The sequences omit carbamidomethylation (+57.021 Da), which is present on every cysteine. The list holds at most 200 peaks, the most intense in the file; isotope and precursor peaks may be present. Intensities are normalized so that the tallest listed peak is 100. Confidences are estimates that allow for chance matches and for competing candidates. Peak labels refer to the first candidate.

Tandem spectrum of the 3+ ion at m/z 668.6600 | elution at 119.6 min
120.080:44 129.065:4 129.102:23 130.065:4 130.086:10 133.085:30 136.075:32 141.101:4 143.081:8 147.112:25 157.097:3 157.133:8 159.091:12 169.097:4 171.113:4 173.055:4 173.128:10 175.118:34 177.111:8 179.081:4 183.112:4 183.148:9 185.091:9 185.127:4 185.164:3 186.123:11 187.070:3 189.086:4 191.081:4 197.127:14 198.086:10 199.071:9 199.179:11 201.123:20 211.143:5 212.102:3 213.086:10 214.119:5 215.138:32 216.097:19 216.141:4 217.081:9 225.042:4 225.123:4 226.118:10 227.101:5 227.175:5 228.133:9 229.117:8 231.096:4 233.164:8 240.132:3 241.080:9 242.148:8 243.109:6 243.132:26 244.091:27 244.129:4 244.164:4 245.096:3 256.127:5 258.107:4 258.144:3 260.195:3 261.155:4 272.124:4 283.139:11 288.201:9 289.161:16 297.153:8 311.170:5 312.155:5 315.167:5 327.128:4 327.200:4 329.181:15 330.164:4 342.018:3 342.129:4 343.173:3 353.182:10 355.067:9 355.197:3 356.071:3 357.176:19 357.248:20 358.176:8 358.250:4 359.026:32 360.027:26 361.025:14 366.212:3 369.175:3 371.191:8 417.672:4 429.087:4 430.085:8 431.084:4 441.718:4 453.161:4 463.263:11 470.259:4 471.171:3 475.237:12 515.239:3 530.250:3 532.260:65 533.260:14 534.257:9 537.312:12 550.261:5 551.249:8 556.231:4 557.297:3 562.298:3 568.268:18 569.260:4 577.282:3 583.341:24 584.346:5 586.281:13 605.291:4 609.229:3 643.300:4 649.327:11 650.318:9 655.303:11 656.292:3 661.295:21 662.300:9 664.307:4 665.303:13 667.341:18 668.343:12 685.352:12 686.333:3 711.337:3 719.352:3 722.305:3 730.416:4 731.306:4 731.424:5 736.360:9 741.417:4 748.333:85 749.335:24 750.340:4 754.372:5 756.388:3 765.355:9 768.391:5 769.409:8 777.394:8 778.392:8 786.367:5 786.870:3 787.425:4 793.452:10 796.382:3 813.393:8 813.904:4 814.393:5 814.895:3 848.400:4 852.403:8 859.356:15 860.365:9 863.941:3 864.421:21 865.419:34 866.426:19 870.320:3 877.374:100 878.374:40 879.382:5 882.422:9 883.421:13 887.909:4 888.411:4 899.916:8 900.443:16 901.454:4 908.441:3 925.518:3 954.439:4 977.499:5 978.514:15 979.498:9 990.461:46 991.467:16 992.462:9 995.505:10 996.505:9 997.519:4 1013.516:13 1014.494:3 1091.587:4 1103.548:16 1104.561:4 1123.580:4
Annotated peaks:
175.118 y1 +R
289.161 y2 +N
475.237 y3 +W
532.260 y4 +G
661.295 y5 +E
748.333 y6 +S
877.374 y7 +E
990.461 y8 +L
1103.548 y9 +L
243.132 b2 +EL
371.191 b3 +Q
586.281 b5 +NT
685.352 b6 +V
900.443 b8 +SQ
1013.516 b9 +L
515.239 y4-NH3
643.300 y5-H2O
731.306 y6-NH3
859.356 y7-H2O
225.123 b2-H2O
353.182 b3-H2O
568.268 b5-H2O
569.260 b5-NH3
754.372 b7-H2O
882.422 b8-H2O
883.421 b8-NH3
995.505 b9-H2O
215.138 a2
173.128 TV-CO internal
183.112 TV-H2O internal
187.070 EG internal
189.086 ES-CO internal
198.086 NT-H2O internal
199.071 ES-H2O internal
199.179 LL-CO internal
201.123 TV internal
216.097 NT internal
217.081 ES internal
227.175 LL internal
242.148 LQ internal
243.109 QN internal
297.153 NTV-H2O internal
311.170 SQL-H2O internal
312.155 LES-H2O internal
315.167 NTV internal
329.181 SQL internal
330.164 LES internal
159.091 immonium W
216.141 a2 isotope
533.260 y4 isotope
662.300 y5 isotope
749.335 y6 isotope
750.340 y6 2nd isotope
860.365 y7-H2O isotope
878.374 y7 isotope
879.382 y7 2nd isotope
901.454 b8 isotope
991.467 y8 isotope
992.462 y8 2nd isotope
996.505 b9-H2O isotope
1104.561 y9 isotope
Putative IDs:
- ELQNTVSQLLESEGWNR with an M+1 precursor [fairly high]
PTMs: none
Calculated mass: 2001.9756 Da
Intensity explained: 46%
Bond coverage: 13 of 16
Precursor neutral mass: 2002.958 Da (M+1 peak)
Residues whose order the peaks leave open: E1-L2, N4-T5, S7-Q8

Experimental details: Sample: Homo sapiens. Conditions of this sample: run type: fraction series; strain: HEK293; material: cells; dose: 1 mg peptide; fraction: 01. Enzyme: trypsin. Fragment ions were generated by HCD.